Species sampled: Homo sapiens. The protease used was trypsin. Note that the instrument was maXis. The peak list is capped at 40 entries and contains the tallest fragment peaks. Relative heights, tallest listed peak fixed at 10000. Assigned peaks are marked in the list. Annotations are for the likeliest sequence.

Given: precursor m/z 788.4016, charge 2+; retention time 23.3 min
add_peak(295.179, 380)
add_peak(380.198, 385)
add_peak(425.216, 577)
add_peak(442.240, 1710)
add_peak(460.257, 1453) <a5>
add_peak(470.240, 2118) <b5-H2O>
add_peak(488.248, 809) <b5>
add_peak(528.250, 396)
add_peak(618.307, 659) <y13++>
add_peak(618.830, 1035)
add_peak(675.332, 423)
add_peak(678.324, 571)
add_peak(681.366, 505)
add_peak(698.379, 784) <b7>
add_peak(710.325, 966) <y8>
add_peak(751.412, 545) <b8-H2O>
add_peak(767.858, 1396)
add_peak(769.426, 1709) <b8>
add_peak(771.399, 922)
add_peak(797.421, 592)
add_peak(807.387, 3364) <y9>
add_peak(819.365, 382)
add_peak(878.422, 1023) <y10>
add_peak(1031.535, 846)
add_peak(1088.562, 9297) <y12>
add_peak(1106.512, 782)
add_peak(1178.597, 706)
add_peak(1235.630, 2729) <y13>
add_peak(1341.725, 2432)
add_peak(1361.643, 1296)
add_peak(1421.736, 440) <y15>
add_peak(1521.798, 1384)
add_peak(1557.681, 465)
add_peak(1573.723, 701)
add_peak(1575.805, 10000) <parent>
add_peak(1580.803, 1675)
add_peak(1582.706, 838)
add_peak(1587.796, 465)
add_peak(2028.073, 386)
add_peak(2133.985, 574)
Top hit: GPSVFPLAPSSKSTSGG [90%]
Chemical formula: C69H110N18O24
Precursor error: -3.4 ppm
Matched intensity: 62%